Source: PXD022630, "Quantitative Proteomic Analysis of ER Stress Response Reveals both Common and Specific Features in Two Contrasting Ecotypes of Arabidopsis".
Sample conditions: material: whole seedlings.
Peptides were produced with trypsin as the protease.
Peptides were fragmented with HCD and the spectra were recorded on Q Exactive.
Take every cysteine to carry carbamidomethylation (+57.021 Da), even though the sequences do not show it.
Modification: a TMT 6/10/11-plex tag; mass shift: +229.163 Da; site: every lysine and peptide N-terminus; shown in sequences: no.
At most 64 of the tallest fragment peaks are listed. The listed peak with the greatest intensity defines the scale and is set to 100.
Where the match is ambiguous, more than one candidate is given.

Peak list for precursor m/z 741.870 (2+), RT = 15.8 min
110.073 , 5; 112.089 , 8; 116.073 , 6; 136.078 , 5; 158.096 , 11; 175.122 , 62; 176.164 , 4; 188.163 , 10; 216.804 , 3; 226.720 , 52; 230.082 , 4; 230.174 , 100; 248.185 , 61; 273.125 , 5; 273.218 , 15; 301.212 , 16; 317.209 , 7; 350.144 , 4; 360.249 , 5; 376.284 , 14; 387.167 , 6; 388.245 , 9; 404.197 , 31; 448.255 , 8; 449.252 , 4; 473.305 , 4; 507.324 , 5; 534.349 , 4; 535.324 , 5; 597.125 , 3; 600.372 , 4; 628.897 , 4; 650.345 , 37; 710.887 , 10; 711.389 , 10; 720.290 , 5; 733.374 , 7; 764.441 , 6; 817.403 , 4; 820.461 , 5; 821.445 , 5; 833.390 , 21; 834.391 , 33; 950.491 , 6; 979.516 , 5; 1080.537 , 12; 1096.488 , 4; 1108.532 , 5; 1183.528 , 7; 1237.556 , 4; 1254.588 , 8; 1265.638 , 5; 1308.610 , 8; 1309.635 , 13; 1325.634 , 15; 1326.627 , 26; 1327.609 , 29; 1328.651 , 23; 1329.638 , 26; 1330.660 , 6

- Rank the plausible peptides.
  ASFDLGGSDNDR
Match confidence: 0.99

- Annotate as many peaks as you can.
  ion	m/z
cleaved tag	230.17
y1	175.12
b4	650.35
y3	404.20
y8	833.39
b1	301.21
a1	273.22
y1-17	158.10
b2	388.25
Imm-R-17	112.09
b11	1308.61
y3-17	387.17
a2	360.25
b6	820.46
a3	507.32
y2-17	273.13
internal SFD	350.14